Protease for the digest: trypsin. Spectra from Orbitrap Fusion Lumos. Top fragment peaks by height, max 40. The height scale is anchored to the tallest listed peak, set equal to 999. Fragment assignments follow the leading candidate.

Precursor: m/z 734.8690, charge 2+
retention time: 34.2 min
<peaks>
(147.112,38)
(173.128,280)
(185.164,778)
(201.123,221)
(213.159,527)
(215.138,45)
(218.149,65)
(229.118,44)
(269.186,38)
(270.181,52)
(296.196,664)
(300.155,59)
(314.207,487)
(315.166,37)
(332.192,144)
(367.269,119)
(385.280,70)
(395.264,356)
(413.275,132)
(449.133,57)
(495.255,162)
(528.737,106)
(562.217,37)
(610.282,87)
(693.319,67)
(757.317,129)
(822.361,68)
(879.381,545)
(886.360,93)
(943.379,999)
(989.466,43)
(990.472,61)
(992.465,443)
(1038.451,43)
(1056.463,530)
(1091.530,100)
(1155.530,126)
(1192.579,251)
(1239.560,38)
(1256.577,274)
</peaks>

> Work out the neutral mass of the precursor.
1467.723 Da. Working: subtract the proton mass 1.00728 from the m/z, then multiply by 2.

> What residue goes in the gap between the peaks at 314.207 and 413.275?
Peak-to-peak difference 99.068; matches valine (V), residue mass 99.068.

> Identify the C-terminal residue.
Residue: lysine (K).

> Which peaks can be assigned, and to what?
147.11 y1 | 185.16 a2 | 201.12 y2-NH3 | 213.16 b2 | 215.14 int(IT) | 218.15 y2 | 270.18 int(VIG) | 296.20 b3-H2O | 300.16 int(IGE) | 314.21 b3 | 315.17 y3-NH3 | 332.19 y3 | 385.28 a4 | 395.26 b4-H2O | 413.28 b4 | 449.13 int(GEM[+15.9949]D) | 495.26 y4 | 528.74 y9^2 | 610.28 y5 | 693.32 y6-CH4SO | 757.32 y6 | 822.36 y7-CH4SO | 879.38 y8-CH4SO | 886.36 y7 | 943.38 y8 | 992.47 y9-CH4SO | 1038.45 y9-H2O | 1056.46 y9 | 1091.53 y10-CH4SO | 1155.53 y10 | 1192.58 y11-CH4SO | 1239.56 y11-NH3 | 1256.58 y11

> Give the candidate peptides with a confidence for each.
VITVIGEM[+15.9949]DYNAK (very strong, 99%)